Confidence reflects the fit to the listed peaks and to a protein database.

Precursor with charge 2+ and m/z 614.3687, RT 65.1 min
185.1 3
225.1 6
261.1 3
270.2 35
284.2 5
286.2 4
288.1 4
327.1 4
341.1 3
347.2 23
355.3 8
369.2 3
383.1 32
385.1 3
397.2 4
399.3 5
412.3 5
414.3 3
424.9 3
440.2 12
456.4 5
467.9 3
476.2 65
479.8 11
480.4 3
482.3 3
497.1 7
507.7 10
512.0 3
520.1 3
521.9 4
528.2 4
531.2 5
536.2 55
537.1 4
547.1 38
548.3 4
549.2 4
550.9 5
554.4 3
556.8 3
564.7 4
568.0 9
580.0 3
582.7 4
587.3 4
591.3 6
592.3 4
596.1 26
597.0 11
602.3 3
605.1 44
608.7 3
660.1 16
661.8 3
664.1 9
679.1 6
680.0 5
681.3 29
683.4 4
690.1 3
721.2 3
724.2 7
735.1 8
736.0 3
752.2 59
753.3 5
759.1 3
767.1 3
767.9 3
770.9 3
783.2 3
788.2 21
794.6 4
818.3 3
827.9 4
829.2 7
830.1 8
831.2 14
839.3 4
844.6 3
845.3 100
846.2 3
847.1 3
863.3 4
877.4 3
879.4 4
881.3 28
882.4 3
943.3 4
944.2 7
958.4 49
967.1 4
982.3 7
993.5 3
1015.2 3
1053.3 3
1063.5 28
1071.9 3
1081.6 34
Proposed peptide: GVIIGQLAETVK, 0.99
Mods: none
Mass error: -0.5 ppm
Intensity explained: 68%
Labelled peaks: 270.2 [b3] | 347.2 [y3] | 383.1 [b4] | 440.2 [b5] | 476.2 [y4] | 479.8 [y9++] | 536.2 [y10++] | 547.1 [y5] | 548.3 [y5 13C] | 568.0 [b6] | 605.1 [p-H2O++] | 660.1 [y6] | 664.1 [b7-NH3] | 681.3 [b7] | 752.2 [b8] | 753.3 [b8 13C] | 788.2 [y7] | 845.3 [y8] | 846.2 [y8 13C] | 863.3 [b9-H2O] | 881.3 [b9] | 882.4 [b9 13C] | 958.4 [y9] | 982.3 [b10] | 1063.5 [b11-H2O] | 1081.6 [b11]

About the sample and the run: Proteins were cut into peptides with trypsin. Acquired on Orbitrap Fusion Lumos with CID. Fragment masses are of low resolution, good to about 0.5 m/z.